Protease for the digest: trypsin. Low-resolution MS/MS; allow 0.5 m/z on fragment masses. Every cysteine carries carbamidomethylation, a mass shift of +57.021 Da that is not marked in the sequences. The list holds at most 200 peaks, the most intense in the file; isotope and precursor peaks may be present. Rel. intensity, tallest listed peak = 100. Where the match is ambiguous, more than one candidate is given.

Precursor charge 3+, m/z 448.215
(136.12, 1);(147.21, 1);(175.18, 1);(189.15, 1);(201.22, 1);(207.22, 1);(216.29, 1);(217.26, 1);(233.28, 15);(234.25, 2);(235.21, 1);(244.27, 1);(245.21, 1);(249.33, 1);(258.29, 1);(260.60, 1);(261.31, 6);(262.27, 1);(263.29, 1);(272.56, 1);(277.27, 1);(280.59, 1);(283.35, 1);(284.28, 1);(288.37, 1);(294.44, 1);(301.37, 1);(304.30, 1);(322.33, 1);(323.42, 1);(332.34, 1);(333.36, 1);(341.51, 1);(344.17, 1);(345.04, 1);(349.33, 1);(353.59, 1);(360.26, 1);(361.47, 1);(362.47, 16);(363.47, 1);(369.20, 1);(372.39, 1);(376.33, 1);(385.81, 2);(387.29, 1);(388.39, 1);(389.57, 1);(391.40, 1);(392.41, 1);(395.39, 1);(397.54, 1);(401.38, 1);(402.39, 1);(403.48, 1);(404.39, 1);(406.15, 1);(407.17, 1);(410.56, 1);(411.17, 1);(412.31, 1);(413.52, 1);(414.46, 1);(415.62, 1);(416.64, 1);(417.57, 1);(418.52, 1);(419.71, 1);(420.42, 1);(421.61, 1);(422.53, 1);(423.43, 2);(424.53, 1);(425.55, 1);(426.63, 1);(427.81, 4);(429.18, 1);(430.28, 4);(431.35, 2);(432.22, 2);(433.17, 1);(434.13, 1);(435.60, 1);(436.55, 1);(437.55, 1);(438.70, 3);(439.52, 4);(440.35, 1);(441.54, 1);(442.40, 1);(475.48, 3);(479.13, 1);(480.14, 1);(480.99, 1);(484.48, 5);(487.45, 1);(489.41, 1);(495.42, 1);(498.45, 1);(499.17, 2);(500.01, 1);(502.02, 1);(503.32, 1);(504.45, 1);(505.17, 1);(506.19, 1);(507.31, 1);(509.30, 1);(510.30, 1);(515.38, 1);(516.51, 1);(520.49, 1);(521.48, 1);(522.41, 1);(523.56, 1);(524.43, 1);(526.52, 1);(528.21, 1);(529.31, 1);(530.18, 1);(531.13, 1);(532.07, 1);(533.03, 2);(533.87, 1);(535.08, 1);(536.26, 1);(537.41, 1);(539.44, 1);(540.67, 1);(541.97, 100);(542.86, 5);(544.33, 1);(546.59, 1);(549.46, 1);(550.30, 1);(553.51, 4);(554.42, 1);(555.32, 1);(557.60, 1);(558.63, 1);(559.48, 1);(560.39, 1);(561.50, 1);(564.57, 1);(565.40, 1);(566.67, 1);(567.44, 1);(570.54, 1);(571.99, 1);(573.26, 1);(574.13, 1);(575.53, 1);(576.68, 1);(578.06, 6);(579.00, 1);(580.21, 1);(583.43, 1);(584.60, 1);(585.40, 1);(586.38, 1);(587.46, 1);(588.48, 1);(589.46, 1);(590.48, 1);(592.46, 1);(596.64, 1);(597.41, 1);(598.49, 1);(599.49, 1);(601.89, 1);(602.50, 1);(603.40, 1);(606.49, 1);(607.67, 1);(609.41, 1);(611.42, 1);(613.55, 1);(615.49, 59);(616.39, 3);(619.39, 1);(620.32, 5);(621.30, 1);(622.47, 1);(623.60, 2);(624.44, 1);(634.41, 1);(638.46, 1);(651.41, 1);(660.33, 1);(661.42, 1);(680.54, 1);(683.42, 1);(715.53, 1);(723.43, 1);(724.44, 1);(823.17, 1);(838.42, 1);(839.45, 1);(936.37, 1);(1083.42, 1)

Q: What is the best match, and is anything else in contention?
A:
- LFDEDYHYLK	0.99

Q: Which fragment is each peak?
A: a2 at 233.28, b2 at 261.31, y5^2 at 362.47, y7-18^2 at 475.48, y7^2 at 484.48, y8-18^2 at 533.03, y8^2 at 541.97, y9^2 at 615.49, b5 at 620.32, b5 M+1 at 621.30